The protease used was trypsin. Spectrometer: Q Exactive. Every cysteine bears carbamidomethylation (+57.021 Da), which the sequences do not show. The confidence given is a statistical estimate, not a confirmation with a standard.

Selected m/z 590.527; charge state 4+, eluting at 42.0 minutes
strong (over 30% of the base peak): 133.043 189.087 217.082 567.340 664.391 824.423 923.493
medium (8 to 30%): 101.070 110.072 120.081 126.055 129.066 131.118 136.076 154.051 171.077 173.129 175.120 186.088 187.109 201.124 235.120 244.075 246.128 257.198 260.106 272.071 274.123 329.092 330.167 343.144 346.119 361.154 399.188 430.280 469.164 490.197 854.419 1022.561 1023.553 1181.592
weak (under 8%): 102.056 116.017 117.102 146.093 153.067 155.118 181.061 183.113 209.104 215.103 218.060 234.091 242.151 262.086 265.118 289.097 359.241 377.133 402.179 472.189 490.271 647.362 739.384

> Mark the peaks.
ion	m/z
Q immonium	101.070
E immonium	102.056
H immonium	110.072
C(cam) immonium	133.043
int(TV-CO)	173.129
y1	175.120
int(TV-H2O)	183.113
int(GQ)	186.088
a2	189.087
int(TV)	201.124
int(HA)	209.104
b2	217.082
int(CG)	218.060
int(CT-CO)	234.091
int(PH)	235.120
int(IQ)	242.151
int(CT-H2O)	244.075
int(LC-CO)	246.128
int(VC)	260.106
int(CT)	262.086
int(LC)	274.123
int(QC)	289.097
b3	330.167
int(CTV-H2O)	343.144
int(QCG)	346.119
y3	359.241
int(CTV)	361.154
int(CIQ)	402.179
y4	430.280
b4-H2O	472.189
b4	490.197
y5	567.340
y6-NH3	647.362
y6	664.391
y7	824.423
y8	923.493
y9	1022.561

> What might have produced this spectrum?
SELCIQCGQCTVVCPHAAIR (99%)

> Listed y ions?
y1, y3, y4, y5, y6, y7, y8 and y9.